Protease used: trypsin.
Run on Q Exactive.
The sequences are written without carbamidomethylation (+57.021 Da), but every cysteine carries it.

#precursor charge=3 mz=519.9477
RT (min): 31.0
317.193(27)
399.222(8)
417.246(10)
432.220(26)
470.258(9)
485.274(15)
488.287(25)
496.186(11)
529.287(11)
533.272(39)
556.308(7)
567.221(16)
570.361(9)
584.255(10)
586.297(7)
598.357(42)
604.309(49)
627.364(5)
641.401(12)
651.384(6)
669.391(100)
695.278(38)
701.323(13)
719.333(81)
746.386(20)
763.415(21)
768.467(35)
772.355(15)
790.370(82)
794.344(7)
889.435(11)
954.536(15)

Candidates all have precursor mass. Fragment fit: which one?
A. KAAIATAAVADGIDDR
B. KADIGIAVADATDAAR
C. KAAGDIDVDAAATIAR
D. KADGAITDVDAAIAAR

Choose B, KADIGIAVADATDAAR. Matched b and y ions stand at 0 for A, 12 for B, 1 for C and 2 for D.

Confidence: very high
Identified fragments:
317.19 y3+ +AAR
432.22 y4+ +D
533.27 y5+ +T
604.31 y6+ +A
719.33 y7+ +D
790.37 y8+ +A
889.44 y9+ +V
485.27 b5+
598.36 b6+ +I
669.39 b7+ +A
768.47 b8+ +V
954.54 b10+ +AD
586.30 y6-H2O+
701.32 y7-H2O+
772.36 y8-H2O+
651.38 b7-H2O+
570.36 a6+
641.40 a7+
399.22 int(DIGI)